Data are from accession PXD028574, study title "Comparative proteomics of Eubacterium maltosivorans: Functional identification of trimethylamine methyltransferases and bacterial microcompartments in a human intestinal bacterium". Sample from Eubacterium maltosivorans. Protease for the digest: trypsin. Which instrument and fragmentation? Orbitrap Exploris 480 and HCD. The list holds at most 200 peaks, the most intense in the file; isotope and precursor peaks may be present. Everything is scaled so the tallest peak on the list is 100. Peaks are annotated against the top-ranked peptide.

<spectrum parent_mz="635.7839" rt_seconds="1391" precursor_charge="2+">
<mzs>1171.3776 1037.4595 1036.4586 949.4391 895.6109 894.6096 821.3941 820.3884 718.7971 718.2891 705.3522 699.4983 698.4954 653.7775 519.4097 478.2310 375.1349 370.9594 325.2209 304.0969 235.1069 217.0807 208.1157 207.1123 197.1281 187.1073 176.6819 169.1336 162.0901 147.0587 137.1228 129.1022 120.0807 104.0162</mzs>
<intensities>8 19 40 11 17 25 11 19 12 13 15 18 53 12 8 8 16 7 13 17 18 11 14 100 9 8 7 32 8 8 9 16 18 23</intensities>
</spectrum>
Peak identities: 120.08 -> imm(F); 129.10 -> y1-H2O; 207.11 -> a2; 208.12 -> a2 isotope; 217.08 -> SE internal; 235.11 -> b2; 478.23 -> y4; 705.35 -> y6; 820.39 -> y7; 821.39 -> y7 isotope; 949.44 -> y8; 1036.46 -> y9; 1037.46 -> y9 isotope
Candidate sequences: {"SFSEDVQEAMK": 0.99}
Modified residues: none | Calculated mass: 1269.5547 Da | Precursor error: -1.2 ppm | Bond coverage: 5 of 10 | Protein's organism: Eubacterium maltosivorans | Measured neutral mass: 1269.553 Da